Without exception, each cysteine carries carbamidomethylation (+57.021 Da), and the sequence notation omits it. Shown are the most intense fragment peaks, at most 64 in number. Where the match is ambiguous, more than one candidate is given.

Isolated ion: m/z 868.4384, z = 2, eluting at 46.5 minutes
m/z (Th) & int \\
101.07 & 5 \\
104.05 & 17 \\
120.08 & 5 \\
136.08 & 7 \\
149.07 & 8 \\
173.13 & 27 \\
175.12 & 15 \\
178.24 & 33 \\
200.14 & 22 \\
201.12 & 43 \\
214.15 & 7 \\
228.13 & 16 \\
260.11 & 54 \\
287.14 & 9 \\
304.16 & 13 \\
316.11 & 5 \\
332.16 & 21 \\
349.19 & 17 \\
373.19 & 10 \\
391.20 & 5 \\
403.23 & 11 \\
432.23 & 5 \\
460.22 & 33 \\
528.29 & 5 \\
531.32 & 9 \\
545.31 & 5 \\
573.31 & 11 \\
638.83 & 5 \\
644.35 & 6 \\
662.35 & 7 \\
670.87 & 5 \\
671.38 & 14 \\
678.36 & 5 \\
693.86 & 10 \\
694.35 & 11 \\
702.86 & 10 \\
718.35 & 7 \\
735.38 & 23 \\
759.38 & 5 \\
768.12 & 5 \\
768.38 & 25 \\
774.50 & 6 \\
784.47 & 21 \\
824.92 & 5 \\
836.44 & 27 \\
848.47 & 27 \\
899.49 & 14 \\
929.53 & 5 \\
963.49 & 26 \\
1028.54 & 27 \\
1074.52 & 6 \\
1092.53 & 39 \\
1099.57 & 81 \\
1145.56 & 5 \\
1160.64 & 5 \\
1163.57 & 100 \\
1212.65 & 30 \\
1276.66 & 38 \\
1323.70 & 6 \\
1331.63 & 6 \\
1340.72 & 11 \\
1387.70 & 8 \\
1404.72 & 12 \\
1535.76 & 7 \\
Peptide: SLMQIAEDLGM[Oxidation]KVER
Match probability: 99%
Runners-up: -
Chemical formula: C72H126N20O25S2 | Calculated mass: 1734.8644 Da | Precursor mass error: -1.3 ppm | Share of listed intensity explained: 83% | Backbone bonds with an ion: 14 of 14 | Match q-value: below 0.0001 | Neutral mass: 1734.862 Da | Residues whose order the peaks leave open: none
Fragment matches: immonium Q at 101.07 | immonium M at 104.05 | a2 at 173.13 | y1 at 175.12 | b2 at 201.12 | int. MQ at 260.11 | y2 at 304.16 | int. AED at 316.11 | b3 at 332.16 | int. LMQ at 373.19 | y3 at 403.23 | a4 at 432.23 | b4 at 460.22 | y4 at 531.32 | a5 at 545.31 | b5 at 573.31 | y11(2+) at 638.83 | y12-CH4SO(2+) at 670.87 | y6-CH4SO at 671.38 | y5 at 678.36 | y12-H2O(2+) at 693.86 | y12-NH3(2+) at 694.35 | y12(2+) at 702.86 | y6-NH3 at 718.35 | y6 at 735.38 | y13-H2O(2+) at 759.38 | y13(2+) at 768.38 | y7-CH4SO at 784.47 | y14(2+) at 824.92 | p-CH4SO(2+) at 836.44 | y7 at 848.47 | y8-CH4SO at 899.49 | y8 at 963.49 | y9-CH4SO at 1028.54 | y9-H2O at 1074.52 | y9 at 1092.53 | y10-CH4SO at 1099.57 | y10-H2O at 1145.56 | y10 at 1163.57 | y11-CH4SO at 1212.65 | y11 at 1276.66 | y12-CH4SO at 1340.72 | y12-NH3 at 1387.70 | y12 at 1404.72 | y13 at 1535.76

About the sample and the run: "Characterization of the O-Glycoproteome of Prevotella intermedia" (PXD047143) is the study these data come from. The sample was sourced from Prevotella intermedia ATCC 25611 = DSM 20706. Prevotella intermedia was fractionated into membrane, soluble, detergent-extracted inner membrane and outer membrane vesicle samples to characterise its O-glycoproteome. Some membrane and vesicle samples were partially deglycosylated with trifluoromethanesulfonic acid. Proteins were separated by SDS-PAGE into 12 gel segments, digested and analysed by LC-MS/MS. Sample conditions: strain: ATCC 25611. Protease for the digest: trypsin. Spectra from Orbitrap Fusion Lumos.